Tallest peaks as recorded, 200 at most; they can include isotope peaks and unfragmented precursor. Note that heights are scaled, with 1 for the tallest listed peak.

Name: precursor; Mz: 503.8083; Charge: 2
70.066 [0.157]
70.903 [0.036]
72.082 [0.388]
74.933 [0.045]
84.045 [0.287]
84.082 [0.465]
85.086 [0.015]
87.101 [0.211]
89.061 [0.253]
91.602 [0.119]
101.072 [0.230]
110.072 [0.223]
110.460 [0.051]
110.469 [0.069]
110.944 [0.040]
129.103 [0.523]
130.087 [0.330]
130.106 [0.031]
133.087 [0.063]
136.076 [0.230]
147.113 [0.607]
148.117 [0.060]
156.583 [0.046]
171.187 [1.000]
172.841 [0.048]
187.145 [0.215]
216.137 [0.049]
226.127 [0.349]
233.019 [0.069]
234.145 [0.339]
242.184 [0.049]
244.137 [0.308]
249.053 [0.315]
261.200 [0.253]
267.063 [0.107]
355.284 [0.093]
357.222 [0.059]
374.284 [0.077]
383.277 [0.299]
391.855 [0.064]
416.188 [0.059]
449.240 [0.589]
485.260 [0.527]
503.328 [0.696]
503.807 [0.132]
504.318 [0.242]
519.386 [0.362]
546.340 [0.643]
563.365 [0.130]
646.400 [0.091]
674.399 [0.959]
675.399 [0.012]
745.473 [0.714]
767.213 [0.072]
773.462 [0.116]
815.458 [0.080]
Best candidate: RLIYQVSK - near certain
Molecular formula: C46H79N13O12 | Monoisotopic mass: 1005.5971 Da | Intensity explained: 49% | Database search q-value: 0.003 | Order taken from the database: R1-I3
Marked peaks: y1 (147.113), y2 (234.145), b3 (383.277), b4 (546.340), b5 (674.399), b6 (773.462), y1-H2O (129.103), y1-NH3 (130.087), y2-H2O (216.137), a3 (355.284), a5 (646.400), a6 (745.473), precursor++ (503.807), Imm-V (72.082), Imm-Q-NH3 (84.045), Imm-K-NH3 (84.082), Imm-Q (101.072), Imm-Y (136.076), Imm-K-NH3 isotope (85.086), y1-H2O isotope (130.106), y1 isotope (148.117), b5 isotope (675.399)

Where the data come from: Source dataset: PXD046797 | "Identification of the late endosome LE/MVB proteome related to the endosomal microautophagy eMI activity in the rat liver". Taxonomy: Rattus norvegicus. The study asks which liver proteins are substrates of endosomal microautophagy versus chaperone-mediated autophagy. Cytosol, late endosomes/multivesicular bodies and CMA-active lysosomes were purified from rat liver, and Hsc70-interacting proteins were pulled down with anti-Hsc70 antibodies (isotype IgG as control) and compared across compartments. Experimental condition: material: liver subcellular fraction; extract: co-immunoprecipitation. Digestion was done with trypsin.